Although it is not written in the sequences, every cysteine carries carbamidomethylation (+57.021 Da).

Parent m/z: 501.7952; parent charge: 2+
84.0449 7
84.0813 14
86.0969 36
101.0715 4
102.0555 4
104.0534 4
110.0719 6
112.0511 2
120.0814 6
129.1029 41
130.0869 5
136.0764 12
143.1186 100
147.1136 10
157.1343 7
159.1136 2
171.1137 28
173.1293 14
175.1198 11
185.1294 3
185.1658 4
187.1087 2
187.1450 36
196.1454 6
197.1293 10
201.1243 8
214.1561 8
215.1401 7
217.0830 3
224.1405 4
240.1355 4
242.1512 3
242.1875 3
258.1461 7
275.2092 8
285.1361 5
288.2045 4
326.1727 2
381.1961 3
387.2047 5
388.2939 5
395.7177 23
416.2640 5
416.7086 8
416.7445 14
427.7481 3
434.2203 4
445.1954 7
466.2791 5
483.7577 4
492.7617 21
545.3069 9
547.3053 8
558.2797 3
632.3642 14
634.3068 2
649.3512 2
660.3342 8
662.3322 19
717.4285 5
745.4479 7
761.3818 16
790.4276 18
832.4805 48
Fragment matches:
y1: 147.1136
y2: 275.2092
y3: 388.2939
y5: 632.3642
y6: 745.4479
y7: 832.4805
y7++: 416.7445
y8++: 466.2791
b2: 171.1137
b3: 258.1461
y1-H2O: 129.1029
y1-NH3: 130.0869
b3-H2O: 240.1355
a2: 143.1186
internal-VS-CO: 159.1136
internal-SI-CO: 173.1293
internal-VS: 187.1087
internal-SI: 201.1243
internal-IK: 242.1875
internal-SIED: 445.1954
E-H2O immonium: 84.0449
K-NH3 immonium: 84.0813
L/I immonium: 86.0969
E immonium: 102.0555
Peptide matches:
- AVSIEDIKK, probability 99%
Modifications: none; Chemical formula: C44H79N11O15; Precursor mass error: +0.1 ppm; Share of listed intensity explained: 56%

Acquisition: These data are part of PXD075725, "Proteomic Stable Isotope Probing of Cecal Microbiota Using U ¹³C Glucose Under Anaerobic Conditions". Sample conditions: organism: mouse cecal microbiota; treatment: 100% U-13C glucose labelling; medium: deoxygenated M9 medium with 0.3 g/L sodium thioglycolate; setting: anaerobic incubation. Proteins were cut into peptides with trypsin. Mass spectrometer: Orbitrap Fusion Lumos. Fragmentation method: HCD.